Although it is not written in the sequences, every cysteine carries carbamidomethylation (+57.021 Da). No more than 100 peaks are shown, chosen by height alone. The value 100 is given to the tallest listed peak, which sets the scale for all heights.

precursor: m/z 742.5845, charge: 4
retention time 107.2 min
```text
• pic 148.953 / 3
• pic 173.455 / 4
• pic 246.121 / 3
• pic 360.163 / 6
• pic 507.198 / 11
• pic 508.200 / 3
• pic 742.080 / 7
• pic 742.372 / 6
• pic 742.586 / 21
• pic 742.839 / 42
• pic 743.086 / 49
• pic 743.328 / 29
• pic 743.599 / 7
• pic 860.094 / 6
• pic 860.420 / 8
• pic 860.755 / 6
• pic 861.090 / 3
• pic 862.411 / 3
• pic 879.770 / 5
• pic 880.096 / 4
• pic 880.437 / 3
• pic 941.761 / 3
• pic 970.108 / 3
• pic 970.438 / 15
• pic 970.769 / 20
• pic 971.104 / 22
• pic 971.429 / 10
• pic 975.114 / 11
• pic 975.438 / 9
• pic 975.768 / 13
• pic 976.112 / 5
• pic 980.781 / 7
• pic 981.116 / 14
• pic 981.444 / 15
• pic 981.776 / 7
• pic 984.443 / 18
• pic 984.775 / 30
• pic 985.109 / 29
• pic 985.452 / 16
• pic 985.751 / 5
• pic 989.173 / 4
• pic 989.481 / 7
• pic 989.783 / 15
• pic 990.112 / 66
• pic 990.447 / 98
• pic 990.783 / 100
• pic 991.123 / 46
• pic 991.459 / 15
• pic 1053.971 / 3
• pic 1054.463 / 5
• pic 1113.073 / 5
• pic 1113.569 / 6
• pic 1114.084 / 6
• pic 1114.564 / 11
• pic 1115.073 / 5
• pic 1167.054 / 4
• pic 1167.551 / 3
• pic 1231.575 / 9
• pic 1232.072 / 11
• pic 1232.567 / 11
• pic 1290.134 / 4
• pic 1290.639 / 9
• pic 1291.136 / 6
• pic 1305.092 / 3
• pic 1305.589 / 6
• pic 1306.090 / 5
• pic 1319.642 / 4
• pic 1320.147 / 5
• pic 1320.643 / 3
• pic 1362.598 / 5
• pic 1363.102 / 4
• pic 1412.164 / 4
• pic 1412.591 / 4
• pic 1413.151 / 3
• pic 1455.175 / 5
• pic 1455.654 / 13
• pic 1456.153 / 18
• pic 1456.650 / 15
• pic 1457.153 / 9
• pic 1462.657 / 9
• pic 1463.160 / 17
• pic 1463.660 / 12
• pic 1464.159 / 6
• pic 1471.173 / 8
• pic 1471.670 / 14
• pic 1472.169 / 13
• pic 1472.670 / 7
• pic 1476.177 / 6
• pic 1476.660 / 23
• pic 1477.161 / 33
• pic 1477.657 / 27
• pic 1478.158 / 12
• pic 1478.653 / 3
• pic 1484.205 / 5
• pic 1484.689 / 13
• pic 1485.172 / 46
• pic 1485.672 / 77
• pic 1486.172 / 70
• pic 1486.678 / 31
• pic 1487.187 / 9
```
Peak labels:
z2: 246.121
z3: 360.163
z4: 507.198
z4 iso1: 508.200
parent++++: 742.586
parent++++ iso1: 742.839
parent++++ iso2: 743.086
z7: 862.411
parent+++: 989.783
c20++: 1053.971
c22++: 1167.054
c22++ iso1: 1167.551
c23++: 1231.575
c23++ iso1: 1232.072
c23++ iso2: 1232.567
c24++: 1305.092
c24++ iso1: 1305.589
c24++ iso2: 1306.090
Sequence: ENPNDLGGWAAHGDRESPADLLEM[Oxidation]NDK
Reliability: good, 90%
Elemental formula: C123H187N37O47S | Share of listed intensity explained: 14% | Protein: Reticulon-3 (Rtn3, Q9ES97)

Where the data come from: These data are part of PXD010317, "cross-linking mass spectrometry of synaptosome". Sample origin: Mus musculus. Digest: trypsin. MS2 spectra: ETD, acquired on LTQ Orbitrap Elite.